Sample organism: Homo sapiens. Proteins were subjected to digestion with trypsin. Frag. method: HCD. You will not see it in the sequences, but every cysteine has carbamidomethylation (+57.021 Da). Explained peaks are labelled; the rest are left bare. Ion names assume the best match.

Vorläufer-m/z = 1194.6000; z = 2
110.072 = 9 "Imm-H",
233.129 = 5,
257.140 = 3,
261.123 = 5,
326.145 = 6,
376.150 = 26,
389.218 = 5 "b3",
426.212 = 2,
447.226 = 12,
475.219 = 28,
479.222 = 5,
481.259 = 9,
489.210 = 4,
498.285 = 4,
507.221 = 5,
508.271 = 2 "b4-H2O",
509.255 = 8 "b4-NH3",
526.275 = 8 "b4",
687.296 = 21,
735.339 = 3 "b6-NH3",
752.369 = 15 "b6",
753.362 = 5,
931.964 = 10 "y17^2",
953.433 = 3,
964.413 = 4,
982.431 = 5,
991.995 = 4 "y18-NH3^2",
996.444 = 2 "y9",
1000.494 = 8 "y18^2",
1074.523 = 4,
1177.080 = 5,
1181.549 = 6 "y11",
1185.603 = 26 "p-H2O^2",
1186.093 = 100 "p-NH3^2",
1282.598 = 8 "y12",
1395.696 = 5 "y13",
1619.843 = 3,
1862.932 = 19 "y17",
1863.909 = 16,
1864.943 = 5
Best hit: QLFHPEQLITGKEDAASNYAR, probability 90%
Monoisotopic mass: 2387.1870 Da; Mass error: -0.6 ppm; Matched intensity: 56%; Precursor neutral mass: 2387.185 Da; Order not fixed by the main ion series: Q1-F3, P5-E6, Q7-L8, G11-K12, E13-R21